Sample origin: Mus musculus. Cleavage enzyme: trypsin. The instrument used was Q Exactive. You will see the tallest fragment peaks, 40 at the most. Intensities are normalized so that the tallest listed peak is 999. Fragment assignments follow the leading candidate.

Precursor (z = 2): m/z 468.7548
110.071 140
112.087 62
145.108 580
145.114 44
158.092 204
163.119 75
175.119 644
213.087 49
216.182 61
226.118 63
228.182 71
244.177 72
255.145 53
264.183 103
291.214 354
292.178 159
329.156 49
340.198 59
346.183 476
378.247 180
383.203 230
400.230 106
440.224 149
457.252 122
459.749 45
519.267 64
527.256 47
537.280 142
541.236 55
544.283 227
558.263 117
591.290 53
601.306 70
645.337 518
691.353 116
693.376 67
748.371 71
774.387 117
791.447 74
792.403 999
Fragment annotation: y1 = 175.119 | y4 = 400.230 | y5 = 457.252 | y6 = 544.283 | y7 = 645.337 | b1 = 292.178 | b4 = 537.280 | b6 = 691.353 | y1-NH3 = 158.092 | y4-NH3 = 383.203 | y5-NH3 = 440.224 | y6-NH3 = 527.256 | b4-H2O = 519.267 | a1 = 264.183 | prec-H2O++ = 459.749 | int PGA = 226.118 | R-NH3 immonium = 112.087 | cleaved tag = 145.108
Putative peptide: (itraq4)-FTSGPGAR (prob. 0.99)
Calculated mass: 935.4947 Da | Error: +0.4 ppm | Cleavages seen: 6 of 7 | Precursor neutral mass: 935.495 Da